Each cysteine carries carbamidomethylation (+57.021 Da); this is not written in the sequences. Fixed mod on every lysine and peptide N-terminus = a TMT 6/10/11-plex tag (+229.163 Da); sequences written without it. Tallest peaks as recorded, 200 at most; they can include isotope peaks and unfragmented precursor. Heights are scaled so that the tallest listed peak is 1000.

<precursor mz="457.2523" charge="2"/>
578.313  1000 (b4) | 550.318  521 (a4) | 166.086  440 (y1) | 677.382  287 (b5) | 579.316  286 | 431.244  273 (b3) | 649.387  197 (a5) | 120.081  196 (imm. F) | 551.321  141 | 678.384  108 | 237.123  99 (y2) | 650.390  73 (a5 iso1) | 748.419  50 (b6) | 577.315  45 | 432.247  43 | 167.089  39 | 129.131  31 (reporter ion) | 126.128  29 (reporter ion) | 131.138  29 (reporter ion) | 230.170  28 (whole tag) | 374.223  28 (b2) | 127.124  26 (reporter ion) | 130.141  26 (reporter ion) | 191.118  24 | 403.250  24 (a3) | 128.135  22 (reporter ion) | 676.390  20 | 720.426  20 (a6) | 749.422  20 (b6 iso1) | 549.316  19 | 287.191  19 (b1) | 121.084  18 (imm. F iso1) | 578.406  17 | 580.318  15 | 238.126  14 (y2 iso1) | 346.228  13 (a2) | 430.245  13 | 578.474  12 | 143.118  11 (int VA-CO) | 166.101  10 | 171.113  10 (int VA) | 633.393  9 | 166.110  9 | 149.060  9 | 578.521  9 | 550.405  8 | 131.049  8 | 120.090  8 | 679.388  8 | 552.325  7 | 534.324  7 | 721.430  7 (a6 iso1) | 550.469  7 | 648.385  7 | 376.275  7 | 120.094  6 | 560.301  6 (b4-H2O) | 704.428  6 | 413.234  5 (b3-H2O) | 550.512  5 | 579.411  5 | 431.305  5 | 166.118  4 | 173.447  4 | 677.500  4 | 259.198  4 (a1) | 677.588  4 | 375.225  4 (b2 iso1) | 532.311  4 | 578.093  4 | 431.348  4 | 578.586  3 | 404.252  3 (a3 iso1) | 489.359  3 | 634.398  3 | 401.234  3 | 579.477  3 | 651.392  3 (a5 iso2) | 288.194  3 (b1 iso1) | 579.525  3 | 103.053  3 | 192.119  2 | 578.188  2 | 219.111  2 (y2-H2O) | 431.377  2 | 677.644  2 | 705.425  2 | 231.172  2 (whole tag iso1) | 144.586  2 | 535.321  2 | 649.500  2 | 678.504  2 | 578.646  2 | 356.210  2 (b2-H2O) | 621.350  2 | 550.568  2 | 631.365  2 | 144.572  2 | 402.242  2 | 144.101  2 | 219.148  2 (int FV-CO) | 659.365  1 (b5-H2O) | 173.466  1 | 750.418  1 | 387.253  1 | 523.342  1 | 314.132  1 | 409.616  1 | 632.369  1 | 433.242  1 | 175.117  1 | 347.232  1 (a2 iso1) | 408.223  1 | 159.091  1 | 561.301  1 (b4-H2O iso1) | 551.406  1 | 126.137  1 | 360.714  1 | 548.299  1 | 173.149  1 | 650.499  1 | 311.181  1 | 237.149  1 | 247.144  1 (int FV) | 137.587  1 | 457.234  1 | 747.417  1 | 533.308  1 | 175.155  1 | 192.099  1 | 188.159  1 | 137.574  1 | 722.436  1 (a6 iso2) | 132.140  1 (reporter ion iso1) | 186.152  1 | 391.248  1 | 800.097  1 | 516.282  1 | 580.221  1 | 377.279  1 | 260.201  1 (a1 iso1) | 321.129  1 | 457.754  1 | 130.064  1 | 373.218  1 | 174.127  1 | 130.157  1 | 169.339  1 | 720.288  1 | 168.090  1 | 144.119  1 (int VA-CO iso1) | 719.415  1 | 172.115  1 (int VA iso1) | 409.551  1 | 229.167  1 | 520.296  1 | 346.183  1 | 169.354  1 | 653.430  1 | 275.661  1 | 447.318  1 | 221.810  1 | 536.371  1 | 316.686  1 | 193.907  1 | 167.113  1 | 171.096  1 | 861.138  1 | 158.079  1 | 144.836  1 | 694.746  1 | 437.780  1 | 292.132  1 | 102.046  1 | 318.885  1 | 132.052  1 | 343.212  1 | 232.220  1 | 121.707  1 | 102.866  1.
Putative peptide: GSGFVAF
Estimated confidence: almost certain, 99%
PTMs: only the fixed ones; Cleavages seen: 6 of 6; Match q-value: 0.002; Precursor neutral mass: 912.490 Da; Cleavage: one end was not made by the enzyme; Order taken from the database: none

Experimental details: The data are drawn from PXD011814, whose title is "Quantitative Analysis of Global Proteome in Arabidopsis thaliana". The sample was sourced from Arabidopsis thaliana. Sample details: material: seedling. Digest: trypsin. Instrument = Q Exactive; fragmentation = HCD.